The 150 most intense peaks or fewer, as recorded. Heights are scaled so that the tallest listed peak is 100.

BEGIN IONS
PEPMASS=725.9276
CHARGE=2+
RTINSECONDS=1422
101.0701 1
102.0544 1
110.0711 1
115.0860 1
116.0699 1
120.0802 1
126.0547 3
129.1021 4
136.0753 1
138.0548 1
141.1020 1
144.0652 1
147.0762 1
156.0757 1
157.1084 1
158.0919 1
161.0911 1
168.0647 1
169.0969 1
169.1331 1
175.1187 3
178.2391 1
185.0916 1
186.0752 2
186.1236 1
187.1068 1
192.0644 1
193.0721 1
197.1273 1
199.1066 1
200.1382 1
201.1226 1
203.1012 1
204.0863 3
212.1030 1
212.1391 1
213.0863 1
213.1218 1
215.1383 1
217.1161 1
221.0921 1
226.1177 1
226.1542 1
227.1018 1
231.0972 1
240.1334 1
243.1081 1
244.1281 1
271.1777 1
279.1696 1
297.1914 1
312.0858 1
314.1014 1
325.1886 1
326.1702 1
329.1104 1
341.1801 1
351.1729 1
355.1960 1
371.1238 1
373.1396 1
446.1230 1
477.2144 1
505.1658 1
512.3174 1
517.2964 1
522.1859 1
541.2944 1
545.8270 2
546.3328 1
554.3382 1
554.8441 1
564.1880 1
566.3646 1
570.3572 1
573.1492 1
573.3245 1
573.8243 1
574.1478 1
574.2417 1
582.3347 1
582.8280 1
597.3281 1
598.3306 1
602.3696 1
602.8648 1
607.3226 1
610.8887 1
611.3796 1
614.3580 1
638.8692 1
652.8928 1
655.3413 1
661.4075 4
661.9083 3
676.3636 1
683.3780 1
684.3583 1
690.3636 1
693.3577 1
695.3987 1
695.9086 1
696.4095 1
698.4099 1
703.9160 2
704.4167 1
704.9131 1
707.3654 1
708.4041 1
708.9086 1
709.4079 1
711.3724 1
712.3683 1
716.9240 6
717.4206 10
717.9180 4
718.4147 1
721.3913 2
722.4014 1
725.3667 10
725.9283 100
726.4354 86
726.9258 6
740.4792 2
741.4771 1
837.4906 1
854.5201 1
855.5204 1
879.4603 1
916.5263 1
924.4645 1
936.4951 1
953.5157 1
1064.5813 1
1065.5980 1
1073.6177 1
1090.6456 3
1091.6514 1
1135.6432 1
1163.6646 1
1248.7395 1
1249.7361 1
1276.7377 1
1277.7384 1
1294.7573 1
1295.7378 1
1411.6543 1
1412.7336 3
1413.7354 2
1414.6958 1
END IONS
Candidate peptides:
* ETIPRNPAGKVLR, probability 0.99
Chemical formula: C63H111N21O18; Precursor error: -0.7 ppm; Intensity explained: 77%; Cleavages seen: 10 of 12; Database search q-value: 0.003; Protein match: Probable 4-coumarate--CoA ligase 1 (LOC103505627, A0A3Q0IPY3); Species: Diaphorina citri; Observed mass: 1449.841 Da
Interpreted peaks:
| m/z | ion |
|---|---|
| 175.12 | y1 |
| 740.48 | y7 |
| 854.52 | y8 |
| 554.34 | y10^2+ |
| 610.89 | y11^2+ |
| 661.41 | y12^2+ |
| 231.10 | b2 |
| 597.33 | b5 |
| 711.37 | b6 |
| 879.46 | b8 |
| 936.50 | b9 |
| 1064.58 | b10 |
| 1163.66 | b11 |
| 582.33 | b11^2+ |
| 1276.74 | b12 |
| 638.87 | b12^2+ |
| 157.11 | y1-H2O |
| 158.09 | y1-NH3 |
| 271.18 | y2-NH3 |
| 837.49 | y8-NH3 |
| 1090.65 | y10-NH3 |
| 545.83 | y10-NH3^2+ |
| 602.37 | y11-NH3^2+ |
| 652.89 | y12-NH3^2+ |
| 213.09 | b2-H2O |
| 326.17 | b3-H2O |
| 693.36 | b6-H2O |
| 573.32 | b11-H2O^2+ |
| 102.05 | a1 |
| 203.10 | a2 |
| 683.38 | a6 |
| 1248.74 | a12 |
| 716.92 | parent-H2O^2+ |
| 717.42 | parent-NH3^2+ |
| 725.93 | parent^2+ |
| 141.10 | int(PA-CO) |
| 169.10 | int(PA) |
| 186.12 | int(GK) |
| 197.13 | int(TI-H2O) |
| 212.10 | int(NP) |
| 215.14 | int(TI) |
| 226.12 | int(PAG) |
| 566.36 | int(PAGKVL) |
| 546.33 | y10-NH3^2+ 13C |
| 554.84 | y10^2+ 13C |
| 573.82 | b11-H2O^2+ 13C |
| 598.33 | b5 13C |
| 661.91 | y12^2+ 13C |
| 717.92 | parent-NH3^2+ 13C |
| 718.41 | parent-NH3^2+ 13C2 |
| 726.44 | parent^2+ 13C |
| 741.48 | y7 13C |
| 855.52 | y8 13C |
| 1091.65 | y10-NH3 13C |
| 1249.74 | a12 13C |
| 1277.74 | b12 13C |

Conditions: The material is from Diaphorina citri. The peptides were analyzed without enzymatic digestion. Spectra were acquired on Orbitrap Fusion Lumos.